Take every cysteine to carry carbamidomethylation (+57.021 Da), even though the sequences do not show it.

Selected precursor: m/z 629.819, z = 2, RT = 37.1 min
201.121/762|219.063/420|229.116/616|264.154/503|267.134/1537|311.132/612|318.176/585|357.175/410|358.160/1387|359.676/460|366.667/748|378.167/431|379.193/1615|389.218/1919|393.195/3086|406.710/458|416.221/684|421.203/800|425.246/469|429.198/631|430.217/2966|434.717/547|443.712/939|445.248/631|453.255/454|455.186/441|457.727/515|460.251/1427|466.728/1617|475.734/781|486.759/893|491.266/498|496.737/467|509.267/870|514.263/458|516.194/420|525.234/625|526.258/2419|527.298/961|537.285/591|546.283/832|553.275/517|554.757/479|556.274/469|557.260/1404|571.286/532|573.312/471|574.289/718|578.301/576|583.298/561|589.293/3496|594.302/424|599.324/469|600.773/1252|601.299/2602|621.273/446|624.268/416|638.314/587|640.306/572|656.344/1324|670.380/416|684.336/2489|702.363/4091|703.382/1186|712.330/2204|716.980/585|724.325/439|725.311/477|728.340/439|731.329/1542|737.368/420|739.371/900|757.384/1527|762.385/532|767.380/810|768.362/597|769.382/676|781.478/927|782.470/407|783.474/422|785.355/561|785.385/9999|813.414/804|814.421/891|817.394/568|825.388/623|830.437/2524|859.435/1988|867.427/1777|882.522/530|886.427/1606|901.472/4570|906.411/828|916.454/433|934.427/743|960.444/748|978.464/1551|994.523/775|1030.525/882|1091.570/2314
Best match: no peptide assigned

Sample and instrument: Species: Homo sapiens. Conditions of this sample: strain: FreeStyle 293-F; material: cells; treatment: vehicle (DMSO); time: 10 min. Digestion enzyme: trypsin.